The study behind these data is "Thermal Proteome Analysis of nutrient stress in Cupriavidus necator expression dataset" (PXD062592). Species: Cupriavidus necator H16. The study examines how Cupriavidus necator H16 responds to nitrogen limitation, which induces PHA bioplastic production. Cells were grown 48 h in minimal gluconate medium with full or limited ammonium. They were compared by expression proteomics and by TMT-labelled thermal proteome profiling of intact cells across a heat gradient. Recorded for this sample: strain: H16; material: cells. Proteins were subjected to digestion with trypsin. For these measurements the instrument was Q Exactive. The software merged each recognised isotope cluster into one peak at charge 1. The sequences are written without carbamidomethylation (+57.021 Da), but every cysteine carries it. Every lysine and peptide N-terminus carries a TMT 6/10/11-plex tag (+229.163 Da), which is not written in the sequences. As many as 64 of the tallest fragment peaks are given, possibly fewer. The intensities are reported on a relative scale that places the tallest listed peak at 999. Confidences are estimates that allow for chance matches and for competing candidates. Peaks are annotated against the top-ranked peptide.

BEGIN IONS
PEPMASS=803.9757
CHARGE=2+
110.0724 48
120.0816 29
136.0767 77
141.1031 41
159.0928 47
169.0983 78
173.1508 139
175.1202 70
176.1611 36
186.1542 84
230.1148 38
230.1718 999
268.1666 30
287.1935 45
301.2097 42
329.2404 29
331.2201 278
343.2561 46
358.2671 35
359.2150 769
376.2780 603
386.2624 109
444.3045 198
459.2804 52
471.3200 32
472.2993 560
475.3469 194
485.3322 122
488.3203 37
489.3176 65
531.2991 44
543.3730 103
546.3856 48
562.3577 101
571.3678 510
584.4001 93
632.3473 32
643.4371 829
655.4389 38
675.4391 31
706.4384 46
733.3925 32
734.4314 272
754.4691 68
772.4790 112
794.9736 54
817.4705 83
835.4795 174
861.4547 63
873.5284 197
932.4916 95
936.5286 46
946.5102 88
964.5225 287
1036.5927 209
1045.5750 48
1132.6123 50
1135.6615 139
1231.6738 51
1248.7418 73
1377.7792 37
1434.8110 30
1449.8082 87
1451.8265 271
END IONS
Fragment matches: 376.2780 (y1), 475.3469 (y2), 546.3856 (y3), 643.4371 (y4), 772.4790 (y5), 873.5284 (y6), 1036.5927 (y7), 1135.6615 (y8), 1248.7418 (y9), 359.2150 (b1), 472.2993 (b2), 571.3678 (b3), 734.4314 (b4), 835.4795 (b5), 964.5225 (b6), 1132.6123 (b8), 1231.6738 (b9), 358.2671 (y1-H2O), 754.4691 (y5-H2O), 817.4705 (b5-H2O), 946.5102 (b6-H2O), 331.2201 (a1), 444.3045 (a2), 543.3730 (a3), 706.4384 (a4), 936.5286 (a6), 794.9736 (parent-H2O++), 141.1031 (internal-PA-CO), 169.0983 (internal-PA), 268.1666 (internal-PAV), 136.0767 (immonium Y), 230.1718 (whole tag)
Suggested sequence: EIVYTEPAVK
P(correct): 99%
Other candidates: n/a
Modifications: only the fixed ones
Chemical formula: C69[13C]8H125N13[15N]2O21
Explained intensity: 78%
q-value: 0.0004
Neutral mass: 1605.937 Da
Residues the ladder does not order: none